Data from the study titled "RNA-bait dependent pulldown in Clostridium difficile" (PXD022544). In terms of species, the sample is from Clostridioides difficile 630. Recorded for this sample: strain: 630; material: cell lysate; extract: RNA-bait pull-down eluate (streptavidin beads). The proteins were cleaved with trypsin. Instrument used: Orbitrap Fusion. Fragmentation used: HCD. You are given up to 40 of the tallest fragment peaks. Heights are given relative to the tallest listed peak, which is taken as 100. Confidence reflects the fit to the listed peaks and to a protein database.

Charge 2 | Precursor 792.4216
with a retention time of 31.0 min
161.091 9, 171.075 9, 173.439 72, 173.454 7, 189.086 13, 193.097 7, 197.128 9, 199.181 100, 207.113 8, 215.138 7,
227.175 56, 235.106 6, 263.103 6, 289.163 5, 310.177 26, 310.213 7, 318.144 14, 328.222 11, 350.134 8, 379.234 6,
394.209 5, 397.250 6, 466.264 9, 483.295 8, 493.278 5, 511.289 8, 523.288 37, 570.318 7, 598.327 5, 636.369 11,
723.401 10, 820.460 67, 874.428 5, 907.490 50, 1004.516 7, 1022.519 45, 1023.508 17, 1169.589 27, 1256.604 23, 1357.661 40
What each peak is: y2 310.177 | y4 466.264 | y5 523.288 | y6 636.369 | y7 723.401 | y8 820.460 | y9 907.490 | y10 1022.519 | y11 1169.589 | y12 1256.604 | y13 1357.661 | b2 227.175 | b3 328.222 | y10-18 1004.516 | b3-18 310.213 | b4-18 397.250 | a2 199.181 | internal TS-28 161.091 | internal TS-18 171.075 | internal TS 189.086 | internal IT-18 197.128 | internal SF-28 207.113 | internal IT 215.138 | internal SF 235.106 | internal FD 263.103 | internal SFD 350.134 | internal PSLGGV 511.289
Match: LITSFDSPSLGGVYK
Probability: 0.99
Mods: none; Formula: C73H114N16O23; Monoisotopic mass: 1582.8243 Da; Precursor mass error: +2.8 ppm; Explained intensity: 79%; Organism: Clostridioides difficile